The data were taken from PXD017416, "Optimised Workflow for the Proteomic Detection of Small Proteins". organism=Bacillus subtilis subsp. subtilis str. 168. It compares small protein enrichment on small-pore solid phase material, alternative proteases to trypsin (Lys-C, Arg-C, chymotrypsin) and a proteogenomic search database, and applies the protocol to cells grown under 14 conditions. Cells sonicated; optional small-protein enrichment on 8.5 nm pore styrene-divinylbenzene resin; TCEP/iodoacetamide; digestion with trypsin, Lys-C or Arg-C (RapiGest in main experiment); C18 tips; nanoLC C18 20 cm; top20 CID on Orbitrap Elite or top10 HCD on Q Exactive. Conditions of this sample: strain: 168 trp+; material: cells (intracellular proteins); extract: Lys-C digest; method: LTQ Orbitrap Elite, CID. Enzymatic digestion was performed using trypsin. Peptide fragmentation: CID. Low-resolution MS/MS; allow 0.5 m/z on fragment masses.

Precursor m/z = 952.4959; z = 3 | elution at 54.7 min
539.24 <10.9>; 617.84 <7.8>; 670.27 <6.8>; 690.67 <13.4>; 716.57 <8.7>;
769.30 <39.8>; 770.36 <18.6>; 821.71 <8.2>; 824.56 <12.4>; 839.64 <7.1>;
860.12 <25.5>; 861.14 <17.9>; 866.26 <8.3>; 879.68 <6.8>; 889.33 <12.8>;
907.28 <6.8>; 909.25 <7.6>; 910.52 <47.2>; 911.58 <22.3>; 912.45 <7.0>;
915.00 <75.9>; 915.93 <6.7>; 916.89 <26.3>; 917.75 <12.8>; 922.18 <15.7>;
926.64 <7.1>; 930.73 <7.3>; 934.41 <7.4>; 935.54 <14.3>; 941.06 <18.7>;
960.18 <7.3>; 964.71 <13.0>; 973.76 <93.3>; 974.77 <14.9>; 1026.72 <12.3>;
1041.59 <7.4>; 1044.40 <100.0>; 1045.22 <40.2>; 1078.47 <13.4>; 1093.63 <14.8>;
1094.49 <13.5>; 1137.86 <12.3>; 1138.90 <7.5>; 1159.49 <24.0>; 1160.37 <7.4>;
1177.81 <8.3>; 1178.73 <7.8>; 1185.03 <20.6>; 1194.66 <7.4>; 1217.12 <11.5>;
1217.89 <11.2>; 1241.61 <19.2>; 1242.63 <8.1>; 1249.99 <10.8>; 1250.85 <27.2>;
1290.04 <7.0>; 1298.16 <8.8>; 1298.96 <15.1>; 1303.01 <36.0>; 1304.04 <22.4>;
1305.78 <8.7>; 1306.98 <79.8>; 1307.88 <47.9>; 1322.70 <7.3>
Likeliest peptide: GGHGDDMVPLVRYSYAGGIPLETLIPK
Certainty: almost certain, 99%
PTMs: none | Mass error: -1.0 ppm | Explained intensity: 52% | Cleavages seen: 13 of 26 | From protein: Malate dehydrogenase (mdh, P49814) | Location: 178-204 | Measured neutral mass: 2854.466 Da | Residues the ladder does not order: G1-H3, G4-D5, L10-R12, Y13-Y15, P20-L24, P26-K27
Ion assignments:
- 539.24: b6
- 617.84: b12^2+
- 670.27: b7
- 769.30: b8
- 770.36: b8 M+1
- 824.56: b15^2+
- 860.12: b16^2+
- 866.26: b9
- 910.52: y8
- 911.58: y8 M+1
- 916.89: b18^2+
- 964.71: b19-H2O^2+
- 973.76: b19^2+
- 1044.40: y19^2+
- 1078.47: b11 or b21^2+
- 1093.63: y20^2+
- 1137.86: y11
- 1138.90: y11 M+1
- 1159.49: y21^2+
- 1217.12: y22^2+
- 1249.99: b24^2+
- 1303.01: y24^2+
- 1306.98: b25^2+